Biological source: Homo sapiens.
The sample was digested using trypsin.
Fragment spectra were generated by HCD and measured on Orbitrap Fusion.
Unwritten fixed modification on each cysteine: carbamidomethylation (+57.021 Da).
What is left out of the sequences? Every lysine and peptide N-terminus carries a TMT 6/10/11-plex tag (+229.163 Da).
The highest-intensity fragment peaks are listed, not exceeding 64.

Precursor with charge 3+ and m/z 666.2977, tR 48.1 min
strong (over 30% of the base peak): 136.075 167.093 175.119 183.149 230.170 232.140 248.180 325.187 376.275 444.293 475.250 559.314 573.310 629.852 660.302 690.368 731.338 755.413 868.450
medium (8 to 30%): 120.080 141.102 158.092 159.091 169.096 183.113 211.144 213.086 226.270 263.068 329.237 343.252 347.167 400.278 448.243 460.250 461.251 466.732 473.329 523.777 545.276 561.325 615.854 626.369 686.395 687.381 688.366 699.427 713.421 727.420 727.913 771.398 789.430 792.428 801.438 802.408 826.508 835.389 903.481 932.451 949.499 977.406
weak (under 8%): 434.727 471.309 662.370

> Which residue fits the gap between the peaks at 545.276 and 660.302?
The residue mass of aspartate (D) is 115.027, which matches the gap of 115.026.

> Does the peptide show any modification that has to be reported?
Affirmative: oxidation on M9.

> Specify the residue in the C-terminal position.
Arginine [R].

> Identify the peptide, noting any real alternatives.
1. DAEDAMDAM[Oxidation]DGAVLDGR (90%)
2. DAEDAM[Oxidation]DAMDGAVLDGR (10%)
These differ only in where the modification sits.

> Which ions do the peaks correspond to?
| m/z | ion |
|---|---|
| 175.119 | y1 |
| 232.140 | y2 |
| 347.167 | y3 |
| 460.250 | y4 |
| 559.314 | y5 |
| 687.381 | y7 |
| 802.408 | y8 |
| 545.276 | b3 |
| 660.302 | b4 |
| 731.338 | b5 |
| 977.406 | b7 |
| 158.092 | y1-NH3 |
| 230.170 | cleaved tag |

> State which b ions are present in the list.
b3, b4, b5 and b7.

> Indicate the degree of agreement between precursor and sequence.
The m/z calculates to 666.2978, so the error is -0.2 ppm.

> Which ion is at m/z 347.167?
The identity of the m/z 347.167 peak is y3: the last 3 residues (DGR), charge 1+.